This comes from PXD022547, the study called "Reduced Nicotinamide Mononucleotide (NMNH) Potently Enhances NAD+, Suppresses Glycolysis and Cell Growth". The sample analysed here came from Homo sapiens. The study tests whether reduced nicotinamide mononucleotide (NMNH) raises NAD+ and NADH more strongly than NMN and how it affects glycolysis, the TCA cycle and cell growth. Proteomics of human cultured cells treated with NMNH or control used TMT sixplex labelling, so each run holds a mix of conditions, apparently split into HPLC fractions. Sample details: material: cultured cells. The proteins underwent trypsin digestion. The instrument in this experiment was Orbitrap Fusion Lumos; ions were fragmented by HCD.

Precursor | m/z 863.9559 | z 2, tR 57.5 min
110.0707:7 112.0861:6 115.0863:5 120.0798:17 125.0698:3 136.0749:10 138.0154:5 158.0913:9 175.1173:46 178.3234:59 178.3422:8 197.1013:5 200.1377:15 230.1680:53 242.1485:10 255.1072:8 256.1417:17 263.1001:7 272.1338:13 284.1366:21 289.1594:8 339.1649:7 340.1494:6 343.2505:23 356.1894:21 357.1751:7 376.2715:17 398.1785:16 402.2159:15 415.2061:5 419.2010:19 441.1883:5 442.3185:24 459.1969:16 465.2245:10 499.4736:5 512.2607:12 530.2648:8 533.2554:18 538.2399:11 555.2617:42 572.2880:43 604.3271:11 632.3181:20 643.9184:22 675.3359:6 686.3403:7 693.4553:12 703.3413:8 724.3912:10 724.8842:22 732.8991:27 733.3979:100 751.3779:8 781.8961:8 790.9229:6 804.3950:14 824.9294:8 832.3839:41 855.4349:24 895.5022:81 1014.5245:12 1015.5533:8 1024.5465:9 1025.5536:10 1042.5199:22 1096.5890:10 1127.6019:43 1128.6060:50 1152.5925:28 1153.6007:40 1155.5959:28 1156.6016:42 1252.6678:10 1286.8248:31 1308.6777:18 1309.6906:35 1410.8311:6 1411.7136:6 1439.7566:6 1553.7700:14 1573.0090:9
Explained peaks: 175.12 y(1), 289.16 y(2), 572.29 y(4), 895.50 y(7), 1024.55 y(8), 1152.59 y(10), 1308.68 y(12), 732.90 y(13)++, 263.10 b(2), 419.20 b(3), 632.32 b(6), 703.34 b(7), 832.38 b(8), 465.22 b(9)++, 1042.52 b(10), 1155.60 b(11), 1252.67 b(12), 158.09 y(1)-NH3, 272.13 y(2)-NH3, 555.26 y(4)-NH3, 724.39 y(13)-NH3++, 781.90 y(14)-NH3++, 459.20 b(4)-NH3, 804.40 a(8), 1014.52 a(10), 1127.60 a(11), 855.43 precursor-NH3++, 357.18 VGAE internal, 398.18 PWN internal, 112.09 imm(R-NH3), 120.08 imm(F), 1025.55 y(8) isotope, 1128.61 a(11) isotope, 1153.60 y(10) isotope
First choice: FDRGVGAEPLLPWNR
Match confidence: 99%
Runners-up: -
Chemical formula: C79H119N23O21; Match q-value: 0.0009; Protein: 5'-3' exoribonuclease 2 (XRN2, Q9H0D6); Taxon: Homo sapiens; Precursor neutral mass: 1725.897 Da; Order not fixed by the main ion series: F1-D2, G4-V5